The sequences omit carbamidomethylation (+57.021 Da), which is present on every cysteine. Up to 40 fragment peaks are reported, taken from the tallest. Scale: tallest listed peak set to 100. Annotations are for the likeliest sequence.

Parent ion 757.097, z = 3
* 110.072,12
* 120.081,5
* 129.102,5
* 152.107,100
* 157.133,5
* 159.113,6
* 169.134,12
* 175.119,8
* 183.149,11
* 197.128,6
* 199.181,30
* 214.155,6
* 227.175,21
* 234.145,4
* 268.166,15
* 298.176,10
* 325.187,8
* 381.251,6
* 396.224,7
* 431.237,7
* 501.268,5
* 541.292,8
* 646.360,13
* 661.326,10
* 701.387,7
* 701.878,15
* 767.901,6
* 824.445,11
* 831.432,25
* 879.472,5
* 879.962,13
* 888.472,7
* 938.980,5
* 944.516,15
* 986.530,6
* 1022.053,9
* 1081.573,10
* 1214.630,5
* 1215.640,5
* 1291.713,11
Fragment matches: [(175.12, "y1"), (431.24, "y5"), (661.33, "y7"), (831.43, "y9"), (944.52, "y10"), (1081.57, "y11"), (541.29, "y11^2"), (1291.71, "y13"), (646.36, "y13^2"), (767.90, "y15^2"), (824.45, "y16^2"), (888.47, "y17^2"), (986.53, "y18^2"), (1022.05, "y19^2"), (227.18, "b2"), (701.39, "y14-H2O^2"), (701.88, "y14-NH3^2"), (879.47, "y17-H2O^2"), (879.96, "y17-NH3^2"), (199.18, "a2"), (268.17, "internal AK[Crotonyl]"), (325.19, "internal K[Crotonyl]Q"), (381.25, "internal LAK[Crotonyl]"), (396.22, "internal AK[Crotonyl]Q"), (110.07, "imm(H)")]
Match: LLAK[Crotonyl]QIDQPLHLGITEAGGAR [99%]
Calculated mass: 2268.2590 Da | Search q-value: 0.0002 | Protein match: 4-hydroxy-3-methylbut-2-en-1-yl diphosphate synthase (flavodoxin) (ispG, P62622) | Residues: 194-214 | Precursor neutral mass: 2268.269 Da | Order taken from the database: D7-Q8, P9-L10, G13-I14, T15-E16, A17-A20

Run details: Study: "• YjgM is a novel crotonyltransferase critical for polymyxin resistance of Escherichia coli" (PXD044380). The sample under study is from Escherichia coli. Experimental condition: material: whole-cell protein; genotype: wild type; extract: crotonyl-lysine peptide enrichment. Enzyme: trypsin. Fragmentation: HCD; instrument: Q Exactive.